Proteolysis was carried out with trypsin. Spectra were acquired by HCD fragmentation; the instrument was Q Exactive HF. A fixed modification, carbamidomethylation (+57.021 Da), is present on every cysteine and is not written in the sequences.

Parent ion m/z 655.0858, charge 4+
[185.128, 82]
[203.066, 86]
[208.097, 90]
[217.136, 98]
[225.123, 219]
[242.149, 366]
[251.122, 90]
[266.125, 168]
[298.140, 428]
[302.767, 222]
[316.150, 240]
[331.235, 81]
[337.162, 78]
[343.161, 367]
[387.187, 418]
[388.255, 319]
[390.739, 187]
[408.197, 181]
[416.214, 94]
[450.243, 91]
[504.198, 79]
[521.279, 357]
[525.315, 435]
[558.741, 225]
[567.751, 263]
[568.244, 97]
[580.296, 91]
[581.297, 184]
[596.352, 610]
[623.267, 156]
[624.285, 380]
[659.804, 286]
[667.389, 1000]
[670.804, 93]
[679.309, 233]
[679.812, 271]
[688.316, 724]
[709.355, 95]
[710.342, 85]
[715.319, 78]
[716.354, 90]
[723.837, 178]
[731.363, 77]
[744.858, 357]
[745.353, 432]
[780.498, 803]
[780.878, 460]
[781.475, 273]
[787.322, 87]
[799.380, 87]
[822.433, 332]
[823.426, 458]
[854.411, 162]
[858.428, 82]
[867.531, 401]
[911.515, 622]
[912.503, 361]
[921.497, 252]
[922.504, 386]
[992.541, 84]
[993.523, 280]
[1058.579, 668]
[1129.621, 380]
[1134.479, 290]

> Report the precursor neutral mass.
Mass (neutral) 2616.314 Da, computed as (m/z − 1.00728) × 4.

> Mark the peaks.
- y3 +AIK, 331.24
- y4 +G, 388.26
- y5 +H, 525.32
- y6 +A, 596.35
- y7 +A, 667.39
- y8^2 +L, 390.74
- y9 +M, 911.52
- y10 +F, 1058.58
- y11 +A, 1129.62
- b2 +LQ, 242.15
- b8, 858.43
- b11^3 +VDS, 387.19
- b13^2 +SE, 688.32
- b14^2 +L, 744.86
- y10-17^2, 521.28
- b2-17, 225.12
- b13-18^2, 679.31
- LA internal, 185.13
- DS internal, 203.07
- AHG internal, 266.13
- AAHG internal, 337.16
- b13-18^2 13C, 679.81
- b14^2 13C, 745.35

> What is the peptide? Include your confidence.
LQDGGHHIVDSSELAFMLAAHGAIK [very strong]